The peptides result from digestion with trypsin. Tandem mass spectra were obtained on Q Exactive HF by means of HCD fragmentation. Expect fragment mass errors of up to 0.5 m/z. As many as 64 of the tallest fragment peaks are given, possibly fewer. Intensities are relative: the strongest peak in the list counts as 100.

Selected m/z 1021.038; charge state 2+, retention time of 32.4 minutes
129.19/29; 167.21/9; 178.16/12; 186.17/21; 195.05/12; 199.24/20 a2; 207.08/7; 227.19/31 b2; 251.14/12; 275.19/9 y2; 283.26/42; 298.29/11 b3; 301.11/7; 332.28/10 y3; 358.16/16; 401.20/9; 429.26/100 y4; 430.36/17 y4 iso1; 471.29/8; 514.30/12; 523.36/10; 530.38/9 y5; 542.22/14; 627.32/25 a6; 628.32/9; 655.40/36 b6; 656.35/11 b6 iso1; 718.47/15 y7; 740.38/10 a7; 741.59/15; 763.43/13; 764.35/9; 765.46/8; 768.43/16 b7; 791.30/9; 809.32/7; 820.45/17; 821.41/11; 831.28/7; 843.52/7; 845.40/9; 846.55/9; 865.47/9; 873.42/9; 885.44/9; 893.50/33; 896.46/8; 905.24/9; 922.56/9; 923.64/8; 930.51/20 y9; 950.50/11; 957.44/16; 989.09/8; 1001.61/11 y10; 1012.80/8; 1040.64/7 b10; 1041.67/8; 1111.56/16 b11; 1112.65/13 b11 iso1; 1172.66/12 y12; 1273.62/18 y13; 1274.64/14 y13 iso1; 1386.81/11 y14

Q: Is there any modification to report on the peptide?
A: No modifications to list.

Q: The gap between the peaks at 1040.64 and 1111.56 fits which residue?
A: The observed gap, 70.92, agrees with the residue mass of alanine (A), 71.04.

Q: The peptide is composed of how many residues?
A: 20 residues.

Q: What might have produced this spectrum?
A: LIAYGHLTGNAPDSTTPGKK
How sure: 99%
Lower-ranked matches: none

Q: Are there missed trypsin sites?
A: 1, located after K19.

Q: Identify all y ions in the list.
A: y2, y3, y4, y5, y7, y9, y10, y12, y13 and y14.

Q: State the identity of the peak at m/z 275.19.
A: The ion at m/z 275.19 is y2, corresponding to the last 2 residues (KK), charge 1+.